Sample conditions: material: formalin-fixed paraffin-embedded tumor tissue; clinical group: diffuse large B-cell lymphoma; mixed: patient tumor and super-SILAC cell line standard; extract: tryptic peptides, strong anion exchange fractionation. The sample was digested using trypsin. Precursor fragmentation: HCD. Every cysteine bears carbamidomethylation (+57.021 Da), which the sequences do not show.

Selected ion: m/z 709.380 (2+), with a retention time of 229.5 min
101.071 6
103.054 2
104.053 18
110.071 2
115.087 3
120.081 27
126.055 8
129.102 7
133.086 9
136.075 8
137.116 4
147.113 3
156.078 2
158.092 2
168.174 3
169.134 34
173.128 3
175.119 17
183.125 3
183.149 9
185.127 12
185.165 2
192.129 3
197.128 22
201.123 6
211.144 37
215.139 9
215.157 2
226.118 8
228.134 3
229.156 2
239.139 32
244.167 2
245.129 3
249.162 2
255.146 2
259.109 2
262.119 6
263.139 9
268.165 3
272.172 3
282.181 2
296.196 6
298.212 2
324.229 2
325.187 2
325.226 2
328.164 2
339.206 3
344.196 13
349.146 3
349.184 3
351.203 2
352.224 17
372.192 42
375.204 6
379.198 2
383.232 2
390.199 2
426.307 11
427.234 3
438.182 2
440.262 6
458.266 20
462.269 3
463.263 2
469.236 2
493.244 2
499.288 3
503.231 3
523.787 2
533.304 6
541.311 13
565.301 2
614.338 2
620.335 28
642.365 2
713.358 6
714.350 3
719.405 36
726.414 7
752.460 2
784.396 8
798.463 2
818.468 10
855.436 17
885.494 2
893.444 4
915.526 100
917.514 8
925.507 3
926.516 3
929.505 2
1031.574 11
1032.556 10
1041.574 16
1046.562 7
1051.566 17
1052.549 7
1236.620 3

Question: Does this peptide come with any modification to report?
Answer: Yes, specifically cyclisation to pyroglutamate on the N-terminus.

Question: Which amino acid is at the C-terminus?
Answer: R = arginine.

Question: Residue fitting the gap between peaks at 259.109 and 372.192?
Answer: The gap is 113.083, which matches leucine or isoleucine (L/I), residue mass 113.084.

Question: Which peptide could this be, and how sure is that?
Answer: [Gln->pyro-Glu]-QFIMPVVSAISSR - almost certain, 99%

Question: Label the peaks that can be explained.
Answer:
915.526: y9
372.192: b3
719.405: y7
169.134: internal PV-CO
620.335: y6
120.081: Imm-F
197.128: internal PV
458.266: y9(2+)
104.053: Imm-M
175.119: y1
1051.566: b10-H2O
344.196: a3
185.127: internal AI
818.468: y8
1052.549: b10-NH3
1046.562: y10
296.196: internal PVV
101.071: Imm-Q
201.123: internal IS
533.304: y5
503.231: b4
462.269: y4
349.184: y3
427.234: internal MPVV
173.128: internal IS-CO
158.092: y1-NH3
523.787: y10(2+)
383.232: internal PVVS
351.203: y7-H2O(2+)
259.109: b2

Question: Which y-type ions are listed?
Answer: y1, y3, y4, y5, y6, y7, y8, y9 and y10.

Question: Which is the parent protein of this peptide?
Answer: Histone-lysine N-methyltransferase 2A (KMT2A, Q03164), residues 408 to 420.

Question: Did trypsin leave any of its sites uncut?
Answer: None were missed.

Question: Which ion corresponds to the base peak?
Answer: The peak at m/z 915.526 is y9: the last 9 residues (PVVSAISSR), charge 1+.